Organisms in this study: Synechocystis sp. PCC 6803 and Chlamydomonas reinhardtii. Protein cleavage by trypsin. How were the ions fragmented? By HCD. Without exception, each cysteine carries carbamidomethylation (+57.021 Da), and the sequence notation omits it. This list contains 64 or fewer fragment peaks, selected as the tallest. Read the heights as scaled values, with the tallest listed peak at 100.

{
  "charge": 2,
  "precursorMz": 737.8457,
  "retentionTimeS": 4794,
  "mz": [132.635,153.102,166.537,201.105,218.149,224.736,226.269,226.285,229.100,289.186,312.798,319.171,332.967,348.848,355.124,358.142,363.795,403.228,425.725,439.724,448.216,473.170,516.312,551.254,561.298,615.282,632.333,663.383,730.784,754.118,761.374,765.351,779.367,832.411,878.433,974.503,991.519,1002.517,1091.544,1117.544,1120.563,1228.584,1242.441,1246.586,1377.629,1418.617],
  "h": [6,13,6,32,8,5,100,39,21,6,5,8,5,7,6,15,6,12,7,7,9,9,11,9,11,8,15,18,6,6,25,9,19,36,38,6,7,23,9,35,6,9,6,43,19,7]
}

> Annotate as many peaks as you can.
319.17 = y(3) | 448.22 = y(4) | 561.30 = y(5) | 632.33 = y(6) | 761.37 = y(7) | 832.41 = y(8) | 1002.52 = y(10) | 1117.54 = y(11) | 1246.59 = y(12) | 1377.63 = y(13) | 229.10 = b(2) | 358.14 = b(3) | 473.17 = b(4) | 1228.58 = y(12)-H2O | 615.28 = y(12)-NH3++ | 201.11 = a(2)

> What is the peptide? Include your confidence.
* PMEDGLAEAIESGR, 99%

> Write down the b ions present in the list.
b2, b3 and b4.

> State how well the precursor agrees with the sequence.
Theory gives m/z 737.8458; the error is then -0.1 ppm.